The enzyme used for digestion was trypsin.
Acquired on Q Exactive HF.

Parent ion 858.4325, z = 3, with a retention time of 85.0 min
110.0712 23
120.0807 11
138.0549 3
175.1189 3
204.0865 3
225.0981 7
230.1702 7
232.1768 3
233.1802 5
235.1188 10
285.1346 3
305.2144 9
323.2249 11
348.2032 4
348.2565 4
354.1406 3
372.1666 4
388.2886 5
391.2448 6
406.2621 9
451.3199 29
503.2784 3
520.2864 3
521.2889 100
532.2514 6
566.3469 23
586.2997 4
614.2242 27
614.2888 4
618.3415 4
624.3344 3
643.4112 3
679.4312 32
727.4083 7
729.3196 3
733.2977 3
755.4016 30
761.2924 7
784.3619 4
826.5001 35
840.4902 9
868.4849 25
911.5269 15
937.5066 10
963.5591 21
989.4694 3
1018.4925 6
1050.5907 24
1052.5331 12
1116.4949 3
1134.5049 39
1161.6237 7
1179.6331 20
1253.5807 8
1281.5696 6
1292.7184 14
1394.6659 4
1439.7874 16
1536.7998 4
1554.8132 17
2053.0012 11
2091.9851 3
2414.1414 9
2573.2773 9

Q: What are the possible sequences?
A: [+304.2071]-TDPHLC[+47.9847]DFLESHFLDK[+304.2071], probability 90%

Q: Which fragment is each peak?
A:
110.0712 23 Imm-H
120.0807 11 Imm-F
138.0549 3 ?
175.1189 3 ?
204.0865 3 ?
225.0981 7 internal SH
230.1702 7 ?
232.1768 3 ?
233.1802 5 ?
235.1188 10 internal PH
285.1346 3 internal HF
305.2144 9 cleaved tag
323.2249 11 ?
348.2032 4 internal PHL
348.2565 4 ?
354.1406 3 internal ESH
372.1666 4 internal SHF
388.2886 5 ?
391.2448 6 ?
406.2621 9 b1
451.3199 29 y1
503.2784 3 b2-H2O
520.2864 3 ?
521.2889 100 b2
532.2514 6 ?
566.3469 23 y2
586.2997 4 ?
614.2242 27 internal PHLC[+47.9847]D
614.2888 4 ?
618.3415 4 b3
624.3344 3 ?
643.4112 3 ?
679.4312 32 y3
727.4083 7 a4
729.3196 3 ?
733.2977 3 ?
755.4016 30 b4
761.2924 7 internal PHLC[+47.9847]DF
784.3619 4 ?
826.5001 35 y4
840.4902 9 a5
868.4849 25 b5
911.5269 15 ?
937.5066 10 ?
963.5591 21 y5
989.4694 3 ?
1018.4925 6 y14-NH3++
1050.5907 24 y6
1052.5331 12 ?
1116.4949 3 b7-H2O
1134.5049 39 b7
1161.6237 7 y7-H2O
1179.6331 20 y7
1253.5807 8 a8
1281.5696 6 b8
1292.7184 14 y8
1394.6659 4 b9
1439.7874 16 y9
1536.7998 4 y10-H2O
1554.8132 17 y10
2053.0012 11 y14
2091.9851 3 ?
2414.1414 9 ?
2573.2773 9 precursor

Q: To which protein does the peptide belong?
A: Ferritin light chain 1 (Ftl1, P02793), residues 122 to 137; it is shared, with other genes numbering 6.

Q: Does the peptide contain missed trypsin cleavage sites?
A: Zero.

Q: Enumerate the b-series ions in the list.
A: b1, b2, b3, b4, b5, b7, b8 and b9.

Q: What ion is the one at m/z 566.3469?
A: The signal at m/z 566.3469 corresponds to y2, namely the last 2 residues (DK), charge 1+.